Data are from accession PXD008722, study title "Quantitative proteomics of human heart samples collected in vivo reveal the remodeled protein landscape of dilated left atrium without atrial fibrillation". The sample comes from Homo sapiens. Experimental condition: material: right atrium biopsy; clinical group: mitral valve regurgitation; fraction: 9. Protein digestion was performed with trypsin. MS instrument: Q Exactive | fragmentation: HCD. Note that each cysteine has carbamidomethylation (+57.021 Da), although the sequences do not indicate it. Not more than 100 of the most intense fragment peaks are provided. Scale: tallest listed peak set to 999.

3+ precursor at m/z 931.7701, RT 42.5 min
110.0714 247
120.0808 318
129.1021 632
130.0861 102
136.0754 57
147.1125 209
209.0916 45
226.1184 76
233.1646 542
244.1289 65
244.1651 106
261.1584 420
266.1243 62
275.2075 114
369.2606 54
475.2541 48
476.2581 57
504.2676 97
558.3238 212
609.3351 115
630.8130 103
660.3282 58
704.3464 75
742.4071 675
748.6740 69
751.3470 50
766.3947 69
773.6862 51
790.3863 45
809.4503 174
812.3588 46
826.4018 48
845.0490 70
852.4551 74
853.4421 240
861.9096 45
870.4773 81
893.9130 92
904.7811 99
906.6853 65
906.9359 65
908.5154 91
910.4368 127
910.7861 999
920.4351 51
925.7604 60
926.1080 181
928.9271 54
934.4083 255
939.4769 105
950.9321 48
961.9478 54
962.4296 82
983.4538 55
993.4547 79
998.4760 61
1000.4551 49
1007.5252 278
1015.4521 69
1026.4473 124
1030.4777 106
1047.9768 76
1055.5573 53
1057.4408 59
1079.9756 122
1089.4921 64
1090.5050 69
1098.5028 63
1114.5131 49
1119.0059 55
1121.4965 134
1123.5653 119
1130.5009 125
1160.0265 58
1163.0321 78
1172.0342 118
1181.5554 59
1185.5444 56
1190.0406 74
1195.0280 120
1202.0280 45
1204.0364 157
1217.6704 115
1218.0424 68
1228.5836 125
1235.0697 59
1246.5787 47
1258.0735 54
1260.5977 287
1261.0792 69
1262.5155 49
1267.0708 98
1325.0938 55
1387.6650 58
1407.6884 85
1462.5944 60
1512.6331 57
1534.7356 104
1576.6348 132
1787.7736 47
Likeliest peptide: FIVDGW(+15.99)HEM(+15.99)DAENPLHQPSPSLNK
Certainty: 75%
Other contenders: none of these (25%)
Precursor neutral mass: 2792.288 Da
Assigned peaks: 742.4071 y7; 129.1021 y1-18; 233.1646 a2; 261.1584 b2; 120.0808 F immonium; 1007.5252 y9; 110.0714 H immonium; 853.4421 y8-17; 558.3238 y5; 147.1125 y1; 1576.6348 b13; 910.4368 precursor-64^3; 1026.4473 b17^2; 1217.6704 y11; 609.3351 y11^2; 1030.4777 y18^2; 130.0861 y1-17; 1267.0708 b22^2; 504.2676 y9^2; 226.1184 int(QP); 852.4551 y8-18; 845.0490 y22^3; 766.3947 y14^2; 244.1289 y2-17; 266.1243 int(HQ); 998.4760 y18-64^2; 925.7604 precursor-18^3; 1462.5944 b12; 1160.0265 y20^2; 476.2581 int(PLHQ); 1512.6331 b13-64; 961.9478 y17^2; 1258.0735 b22-18^2; 1000.4551 b8; 1262.5155 b10; 475.2541 b4; 1202.0280 b21-17^2